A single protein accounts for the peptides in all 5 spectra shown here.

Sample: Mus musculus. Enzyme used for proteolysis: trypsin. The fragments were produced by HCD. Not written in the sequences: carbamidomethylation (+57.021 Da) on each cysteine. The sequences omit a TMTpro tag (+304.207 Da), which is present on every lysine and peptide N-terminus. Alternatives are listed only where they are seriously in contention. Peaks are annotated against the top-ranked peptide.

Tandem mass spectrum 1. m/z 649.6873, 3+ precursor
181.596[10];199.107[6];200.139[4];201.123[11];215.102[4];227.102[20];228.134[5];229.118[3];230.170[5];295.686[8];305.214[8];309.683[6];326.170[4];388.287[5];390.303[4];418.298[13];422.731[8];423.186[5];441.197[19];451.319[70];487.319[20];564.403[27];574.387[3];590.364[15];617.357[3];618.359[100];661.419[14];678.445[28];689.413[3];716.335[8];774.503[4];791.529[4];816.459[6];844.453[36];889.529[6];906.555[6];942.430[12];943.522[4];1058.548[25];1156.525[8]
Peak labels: 451.319 [y1], 564.403 [y2], 678.445 [y3], 791.529 [y4], 906.555 [y5], 418.298 [b1], 716.335 [b3], 942.430 [b5], 1156.525 [b7], 661.419 [y3-NH3], 774.503 [y4-NH3], 889.529 [y5-NH3], 487.319 [b2-H3PO4], 618.359 [b3-H3PO4], 844.453 [b5-H3PO4], 943.522 [b6-H3PO4], 1058.548 [b7-H3PO4], 390.303 [a1], 199.107 [internal PE-CO], 200.139 [internal LN-CO], 201.123 [internal EV-CO], 215.102 [internal VD], 227.102 [internal PE], 228.134 [internal LN], 229.118 [internal EV], 326.170 [internal PEV], 441.197 [internal PEVD], 305.214 [intact tag]
Interpretation: IS[Phospho]MPEVDLNLK [very high, 99%]

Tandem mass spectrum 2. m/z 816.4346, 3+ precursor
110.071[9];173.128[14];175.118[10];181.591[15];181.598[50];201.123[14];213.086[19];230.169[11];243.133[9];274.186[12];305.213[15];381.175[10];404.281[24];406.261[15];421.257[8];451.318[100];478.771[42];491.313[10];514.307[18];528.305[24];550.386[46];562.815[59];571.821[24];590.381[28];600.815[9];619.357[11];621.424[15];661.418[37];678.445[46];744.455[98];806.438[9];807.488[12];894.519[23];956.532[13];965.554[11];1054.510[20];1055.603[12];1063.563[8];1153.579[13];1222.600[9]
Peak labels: 451.318 [y1], 550.386 [y2], 621.424 [y3], 678.445 [y4], 807.488 [y5], 894.519 [y6], 965.554 [y7], 404.281 [b1], 491.313 [b2], 590.381 [b3], 661.418 [b4], 1054.510 [b7], 1153.579 [b8], 744.455 [b5-H3PO4], 956.532 [b7-H3PO4], 1055.603 [b8-H3PO4], 1222.600 [b9-H2O], 173.128 [internal SL-CO], 201.123 [internal SL], 213.086 [internal PD], 243.133 [internal LE], 305.213 [intact tag]
Interpretation: VSVAT[Phospho]PDVSLEASEGAVK [very high, 99%]

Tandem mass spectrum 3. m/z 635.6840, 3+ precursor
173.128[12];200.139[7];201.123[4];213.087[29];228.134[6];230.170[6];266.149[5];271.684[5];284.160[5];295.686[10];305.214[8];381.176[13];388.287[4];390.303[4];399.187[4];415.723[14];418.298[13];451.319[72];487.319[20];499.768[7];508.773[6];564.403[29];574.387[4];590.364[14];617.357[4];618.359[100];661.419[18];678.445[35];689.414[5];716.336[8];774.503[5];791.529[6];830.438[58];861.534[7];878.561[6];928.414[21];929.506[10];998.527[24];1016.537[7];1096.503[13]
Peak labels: 451.319 [y1], 564.403 [y2], 678.445 [y3], 791.529 [y4], 878.561 [y5], 418.298 [b1], 716.336 [b3], 928.414 [b5], 661.419 [y3-NH3], 774.503 [y4-NH3], 861.534 [y5-NH3], 487.319 [b2-H3PO4], 618.359 [b3-H3PO4], 830.438 [b5-H3PO4], 929.506 [b6-H3PO4], 1016.537 [b7-H3PO4], 1096.503 [b7-H2O], 390.303 [a1], 173.128 [internal SL-CO], 200.139 [internal LN-CO], 201.123 [internal SL], 213.087 [internal PD], 228.134 [internal LN], 399.187 [internal PDVS], 305.214 [intact tag]
Interpretation: IS[Phospho]MPDVSLNLK [very high, 99%]

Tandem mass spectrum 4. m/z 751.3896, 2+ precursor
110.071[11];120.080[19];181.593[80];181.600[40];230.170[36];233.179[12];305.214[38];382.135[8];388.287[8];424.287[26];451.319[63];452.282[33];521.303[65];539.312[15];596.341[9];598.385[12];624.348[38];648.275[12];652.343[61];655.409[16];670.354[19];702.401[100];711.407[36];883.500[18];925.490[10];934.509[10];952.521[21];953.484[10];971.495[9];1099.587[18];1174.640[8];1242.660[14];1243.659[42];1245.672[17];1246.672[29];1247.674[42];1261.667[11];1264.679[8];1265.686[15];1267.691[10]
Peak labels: 451.319 [y1], 598.385 [y2], 655.409 [y3], 883.500 [y5], 452.282 [b1], 952.521 [y6-H3PO4], 521.303 [b2-H3PO4], 652.343 [b3-H3PO4], 953.484 [b6-H3PO4], 424.287 [a1], 702.401 [precursor-H3PO4++], 120.080 [imm. F], 305.214 [intact tag]
Interpretation: FS[Phospho]MPGFK [very high, 99%]

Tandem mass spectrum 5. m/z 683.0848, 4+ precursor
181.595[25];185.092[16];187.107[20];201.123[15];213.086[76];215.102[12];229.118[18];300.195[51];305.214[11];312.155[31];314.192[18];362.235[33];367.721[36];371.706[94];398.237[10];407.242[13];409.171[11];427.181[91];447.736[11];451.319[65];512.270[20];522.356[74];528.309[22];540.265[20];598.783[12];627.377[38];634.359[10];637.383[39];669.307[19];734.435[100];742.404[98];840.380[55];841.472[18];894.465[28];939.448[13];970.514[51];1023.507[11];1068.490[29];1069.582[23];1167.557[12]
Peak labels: 451.319 [y1], 522.356 [y2], 637.383 [y3], 734.435 [y4], 367.721 [y4++], 894.465 [y5], 447.736 [y5++], 1023.507 [y6], 362.235 [b1], 840.380 [b5], 939.448 [b6], 1068.490 [b7], 1167.557 [b8], 528.309 [b3-H3PO4], 627.377 [b4-H3PO4], 742.404 [b5-H3PO4], 841.472 [b6-H3PO4], 970.514 [b7-H3PO4], 1069.582 [b8-H3PO4], 185.092 [internal PD-CO], 187.107 [internal VD-CO], 201.123 [internal VE-CO], 213.086 [internal PD], 215.102 [internal VD], 229.118 [internal VE], 312.155 [internal VPD], 427.181 [internal PDVD], 540.265 [internal PDVDL], 669.307 [internal PDVDLE], 305.214 [intact tag]
Interpretation: GPS[Phospho]VDVEVPDVDLECPDAK [very high, 99%]

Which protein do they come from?
AHNAK nucleoprotein (Ahnak, E9Q616).